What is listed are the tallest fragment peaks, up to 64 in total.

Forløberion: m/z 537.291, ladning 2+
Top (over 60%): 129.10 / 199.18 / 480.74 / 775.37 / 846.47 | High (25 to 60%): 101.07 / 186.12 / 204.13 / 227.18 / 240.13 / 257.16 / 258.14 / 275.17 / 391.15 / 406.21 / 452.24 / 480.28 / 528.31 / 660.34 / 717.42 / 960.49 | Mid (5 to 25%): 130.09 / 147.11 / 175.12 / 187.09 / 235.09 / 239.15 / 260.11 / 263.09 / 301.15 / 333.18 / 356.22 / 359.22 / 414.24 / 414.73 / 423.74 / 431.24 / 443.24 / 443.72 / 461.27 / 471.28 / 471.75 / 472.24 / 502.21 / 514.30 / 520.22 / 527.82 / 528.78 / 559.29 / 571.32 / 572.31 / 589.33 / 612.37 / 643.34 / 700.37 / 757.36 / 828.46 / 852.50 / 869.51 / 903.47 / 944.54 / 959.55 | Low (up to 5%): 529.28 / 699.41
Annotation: y1 175.12, y4 431.24, y5 559.29, y6 660.34, y7 775.37, y8 903.47, y8^2 452.24, y9 960.49, y9^2 480.74, b4 414.24, b5^2 258.14, b6 643.34, y7-H2O 757.36, y8-NH3^2 443.72, y9-H2O^2 471.75, p-NH3^2 528.78, internal GKD 301.15, Imm-Q 101.07
Matches: {"IGKDTQNAAR": 0.99}
Modifications: none; Formula: C43H76N16O16; Calculated mass: 1072.5625 Da; Bond coverage: 7 of 9; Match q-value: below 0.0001

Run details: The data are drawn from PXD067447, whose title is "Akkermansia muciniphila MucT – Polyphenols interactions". Sample origin: Akkermansia muciniphila ATCC BAA-835. The sample: strain: MucT (ATCC BAA-835); material: cells; medium: basal medium; treatment: vehicle control; time: 21 h. Protease for the digest: trypsin. MS instrument: Orbitrap Exploris 480 | fragmentation: HCD.